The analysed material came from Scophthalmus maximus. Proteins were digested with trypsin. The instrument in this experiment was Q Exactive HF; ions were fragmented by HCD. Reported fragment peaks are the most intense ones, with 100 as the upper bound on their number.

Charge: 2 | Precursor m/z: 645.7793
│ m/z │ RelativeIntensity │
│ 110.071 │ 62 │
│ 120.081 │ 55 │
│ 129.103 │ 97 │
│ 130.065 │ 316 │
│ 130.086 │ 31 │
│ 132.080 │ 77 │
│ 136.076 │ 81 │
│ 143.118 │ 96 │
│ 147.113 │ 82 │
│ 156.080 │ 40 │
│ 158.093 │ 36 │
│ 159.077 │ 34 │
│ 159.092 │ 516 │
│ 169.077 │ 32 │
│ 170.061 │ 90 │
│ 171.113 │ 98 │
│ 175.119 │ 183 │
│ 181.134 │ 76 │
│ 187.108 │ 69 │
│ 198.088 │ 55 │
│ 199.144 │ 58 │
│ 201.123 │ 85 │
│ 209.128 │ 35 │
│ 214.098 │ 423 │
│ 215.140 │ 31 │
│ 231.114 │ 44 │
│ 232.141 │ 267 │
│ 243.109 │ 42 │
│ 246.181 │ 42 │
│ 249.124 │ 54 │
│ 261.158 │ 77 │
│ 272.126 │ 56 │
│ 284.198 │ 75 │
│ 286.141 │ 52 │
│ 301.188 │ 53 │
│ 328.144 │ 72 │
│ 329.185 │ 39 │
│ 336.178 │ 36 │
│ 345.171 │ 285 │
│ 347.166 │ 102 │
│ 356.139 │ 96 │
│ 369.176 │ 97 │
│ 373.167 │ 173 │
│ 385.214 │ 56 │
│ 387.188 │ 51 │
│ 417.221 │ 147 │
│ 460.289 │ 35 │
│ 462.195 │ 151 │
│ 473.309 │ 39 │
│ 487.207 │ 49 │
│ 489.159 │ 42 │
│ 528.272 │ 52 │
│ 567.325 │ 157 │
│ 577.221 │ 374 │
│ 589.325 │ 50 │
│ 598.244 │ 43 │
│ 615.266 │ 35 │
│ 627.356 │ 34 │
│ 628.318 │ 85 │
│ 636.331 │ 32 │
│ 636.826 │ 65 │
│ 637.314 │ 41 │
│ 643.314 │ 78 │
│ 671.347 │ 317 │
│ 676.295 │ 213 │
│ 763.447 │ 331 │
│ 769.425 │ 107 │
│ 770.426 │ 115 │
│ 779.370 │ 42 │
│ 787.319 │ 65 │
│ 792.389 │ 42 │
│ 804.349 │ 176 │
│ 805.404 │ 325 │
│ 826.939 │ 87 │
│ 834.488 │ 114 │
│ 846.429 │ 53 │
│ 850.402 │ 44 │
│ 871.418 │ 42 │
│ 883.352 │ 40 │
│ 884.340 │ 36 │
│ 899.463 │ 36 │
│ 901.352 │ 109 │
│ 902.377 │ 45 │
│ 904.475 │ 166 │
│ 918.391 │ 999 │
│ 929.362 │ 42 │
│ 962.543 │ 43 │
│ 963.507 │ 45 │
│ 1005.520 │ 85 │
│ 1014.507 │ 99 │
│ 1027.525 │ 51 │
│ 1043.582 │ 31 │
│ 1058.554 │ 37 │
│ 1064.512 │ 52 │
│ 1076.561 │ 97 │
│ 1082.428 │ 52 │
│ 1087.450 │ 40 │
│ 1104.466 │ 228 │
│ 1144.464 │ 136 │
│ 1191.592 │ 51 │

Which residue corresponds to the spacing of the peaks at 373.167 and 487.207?
The distance between the peaks is 114.040, which fits the residue mass of asparagine (N), 114.043.

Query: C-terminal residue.
Arginine (R).

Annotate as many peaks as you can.
175.119 -> y1, 232.141 -> y2, 347.166 -> y3, 462.195 -> y4, 577.221 -> y5, 676.295 -> y6, 804.349 -> y7, 918.391 -> y8, 1104.466 -> y9, 373.167 -> b2, 487.207 -> b3, 615.266 -> b4, 158.093 -> y1-NH3, 787.319 -> y7-NH3, 1087.450 -> y9-NH3, 598.244 -> b4-NH3, 345.171 -> a2, 159.092 -> immonium W

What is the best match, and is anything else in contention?
WWNQVDDDGR - 99%
Apparently also in the isolation window: VDATVESEIATR, charge 2, m/z 645.83; its peaks: 286.141 -> b3, 387.188 -> b4, 460.289 -> y4, 805.404 -> y7, 904.475 -> y8, 1005.520 -> y9, 1076.561 -> y10, 1191.592 -> y11